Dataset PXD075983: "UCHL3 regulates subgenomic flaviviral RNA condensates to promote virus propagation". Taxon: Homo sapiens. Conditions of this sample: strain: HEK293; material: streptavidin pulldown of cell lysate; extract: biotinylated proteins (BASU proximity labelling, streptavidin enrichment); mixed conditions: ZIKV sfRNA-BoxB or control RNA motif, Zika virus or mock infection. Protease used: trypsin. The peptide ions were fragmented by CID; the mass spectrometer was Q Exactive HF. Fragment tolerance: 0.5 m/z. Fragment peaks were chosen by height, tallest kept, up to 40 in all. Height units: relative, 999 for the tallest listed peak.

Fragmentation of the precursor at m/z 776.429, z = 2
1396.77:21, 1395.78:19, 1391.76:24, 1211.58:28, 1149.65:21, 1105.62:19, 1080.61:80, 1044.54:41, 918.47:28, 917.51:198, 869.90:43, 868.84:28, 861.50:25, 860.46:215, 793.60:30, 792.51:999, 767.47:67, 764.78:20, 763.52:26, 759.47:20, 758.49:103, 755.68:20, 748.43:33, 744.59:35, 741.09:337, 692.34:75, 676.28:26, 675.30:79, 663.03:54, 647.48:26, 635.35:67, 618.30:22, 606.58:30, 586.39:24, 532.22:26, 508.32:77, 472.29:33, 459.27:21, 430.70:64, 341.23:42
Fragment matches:
- y2 +GK[TMTpro], 508.32
- y5 +PGT, 763.52
- y6 +P, 860.46
- y6^2, 430.70
- y7 +G, 917.51
- y7^2, 459.27
- y8 +Y, 1080.61
- y9 +M, 1211.58
- y10^2 +L, 663.03
- b3 +NIL, 341.23
- b4 +M, 472.29
- b5 +Y, 635.35
- b6 +G, 692.34
- b10, 1044.54
- b5-NH3, 618.30
- b6-NH3, 675.30
- p-H2O^2, 767.47
- b6-NH3 isotope, 676.28
- y6 isotope, 861.50
- y7 isotope, 918.47
Best candidate: NILMYGPPGTGK[TMTpro] [very high, 99%]
PTMs: a TMTpro tag on K12; Bonds covered: 7 of 11; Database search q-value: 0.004; Order taken from the database: N1-I2, P8-T10, G11-K12